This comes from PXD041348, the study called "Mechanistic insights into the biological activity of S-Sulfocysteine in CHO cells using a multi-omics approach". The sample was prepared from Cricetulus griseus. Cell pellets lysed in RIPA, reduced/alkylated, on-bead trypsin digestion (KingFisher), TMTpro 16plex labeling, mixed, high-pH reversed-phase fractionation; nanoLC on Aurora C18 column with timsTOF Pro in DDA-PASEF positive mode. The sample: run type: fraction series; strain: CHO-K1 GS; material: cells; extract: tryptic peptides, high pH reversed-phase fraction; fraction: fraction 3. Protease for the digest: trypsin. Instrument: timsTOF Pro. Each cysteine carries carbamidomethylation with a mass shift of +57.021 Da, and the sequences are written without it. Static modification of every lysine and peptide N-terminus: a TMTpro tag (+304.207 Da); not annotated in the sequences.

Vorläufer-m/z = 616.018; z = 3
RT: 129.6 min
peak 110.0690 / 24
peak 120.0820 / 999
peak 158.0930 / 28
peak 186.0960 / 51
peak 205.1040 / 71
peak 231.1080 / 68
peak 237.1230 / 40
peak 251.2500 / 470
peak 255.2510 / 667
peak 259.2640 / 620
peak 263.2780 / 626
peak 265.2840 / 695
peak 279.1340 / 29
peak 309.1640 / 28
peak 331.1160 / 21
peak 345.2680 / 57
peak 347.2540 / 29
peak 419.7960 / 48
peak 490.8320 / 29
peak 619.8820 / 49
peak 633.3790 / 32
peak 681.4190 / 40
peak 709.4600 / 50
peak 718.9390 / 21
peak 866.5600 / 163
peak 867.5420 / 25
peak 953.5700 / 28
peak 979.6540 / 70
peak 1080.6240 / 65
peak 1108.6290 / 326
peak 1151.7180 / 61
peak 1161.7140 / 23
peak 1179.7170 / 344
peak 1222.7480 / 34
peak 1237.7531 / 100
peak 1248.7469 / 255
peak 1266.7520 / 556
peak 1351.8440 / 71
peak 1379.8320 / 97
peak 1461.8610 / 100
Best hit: EKLEASITEFA
Est. probability: 99%
Other possibilities: none
Backbone bonds with an ion: 6 of 10 | Protein: Thioredoxin (Txn, A0A8C2LND3) | Location: 95-105 | Organism: Cricetulus griseus | Neutral mass: 1845.032 Da
Peak annotations:
peak 110.0690 / 24 = unknown
peak 120.0820 / 999 = F immonium
peak 158.0930 / 28 = unknown
peak 186.0960 / 51 = unknown
peak 205.1040 / 71 = unknown
peak 231.1080 / 68 = unknown
peak 237.1230 / 40 = y2
peak 251.2500 / 470 = unknown
peak 255.2510 / 667 = unknown
peak 259.2640 / 620 = unknown
peak 263.2780 / 626 = unknown
peak 265.2840 / 695 = unknown
peak 279.1340 / 29 = unknown
peak 309.1640 / 28 = unknown
peak 331.1160 / 21 = unknown
peak 345.2680 / 57 = unknown
peak 347.2540 / 29 = unknown
peak 419.7960 / 48 = unknown
peak 490.8320 / 29 = unknown
peak 619.8820 / 49 = unknown
peak 633.3790 / 32 = unknown
peak 681.4190 / 40 = b7-H2O^2
peak 709.4600 / 50 = unknown
peak 718.9390 / 21 = unknown
peak 866.5600 / 163 = b2
peak 867.5420 / 25 = unknown
peak 953.5700 / 28 = unknown
peak 979.6540 / 70 = b3
peak 1080.6240 / 65 = unknown
peak 1108.6290 / 326 = unknown
peak 1151.7180 / 61 = a5
peak 1161.7140 / 23 = b5-H2O
peak 1179.7170 / 344 = b5
peak 1222.7480 / 34 = unknown
peak 1237.7531 / 100 = unknown
peak 1248.7469 / 255 = b6-H2O
peak 1266.7520 / 556 = b6
peak 1351.8440 / 71 = a7
peak 1379.8320 / 97 = b7
peak 1461.8610 / 100 = unknown